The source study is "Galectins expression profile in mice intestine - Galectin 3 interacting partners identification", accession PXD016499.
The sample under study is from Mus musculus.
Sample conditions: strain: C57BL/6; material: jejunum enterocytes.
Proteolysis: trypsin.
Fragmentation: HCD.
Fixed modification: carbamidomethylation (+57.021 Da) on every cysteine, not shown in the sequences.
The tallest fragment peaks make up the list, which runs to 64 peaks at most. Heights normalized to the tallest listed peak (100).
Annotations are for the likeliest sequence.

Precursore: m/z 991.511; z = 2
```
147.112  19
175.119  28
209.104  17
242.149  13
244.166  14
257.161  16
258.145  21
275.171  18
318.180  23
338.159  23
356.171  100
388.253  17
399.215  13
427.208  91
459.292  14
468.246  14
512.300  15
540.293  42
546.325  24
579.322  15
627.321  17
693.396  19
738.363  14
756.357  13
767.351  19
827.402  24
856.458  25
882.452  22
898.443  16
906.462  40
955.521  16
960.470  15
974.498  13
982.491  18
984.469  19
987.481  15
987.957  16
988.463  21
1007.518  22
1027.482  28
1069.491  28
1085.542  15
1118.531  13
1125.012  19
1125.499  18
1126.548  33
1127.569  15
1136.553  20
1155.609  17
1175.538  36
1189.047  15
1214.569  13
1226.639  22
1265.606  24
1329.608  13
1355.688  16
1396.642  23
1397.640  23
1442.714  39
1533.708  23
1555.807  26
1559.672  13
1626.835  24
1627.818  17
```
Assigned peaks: 147.11 y1, 209.10 internal HA, 242.15 internal IQ, 257.16 y2-H2O, 258.15 y2-NH3, 275.17 y2, 338.16 b3-H2O, 356.17 b3, 388.25 y3, 399.22 a4, 427.21 b4, 459.29 y4, 512.30 a5, 540.29 b5, 546.33 y5, 627.32 b6, 693.40 y6, 738.36 b7-H2O, 756.36 b7, 827.40 b8, 856.46 y7, 882.45 y16++, 898.44 b9, 955.52 y8, 982.49 prec-H2O++, 1027.48 b10, 1126.55 b11, 1155.61 y10, 1226.64 y11, 1355.69 y12, 1442.71 y13, 1555.81 y14, 1626.84 y15
What it could be:
1. AFHALSEAAEVYFSAIQK | highly likely
Bonds covered: 16 of 17 | Source protein: BAR/IMD domain-containing adapter protein 2-like 2 (Baiap2l2, Q80Y61) | Protein positions: 40-57 | Order not fixed by the main ion series: A1-F2
Another precursor seems to contribute: IGFFNQQYAEQLHMEETPTEYLQR/3 at m/z 991.47, with 175.12 y1, 318.18 b3, 579.32 y4, 906.46 y7, 1007.52 y8, 1136.55 y9, 1265.61 y10, 1396.64 y11, 1533.71 y12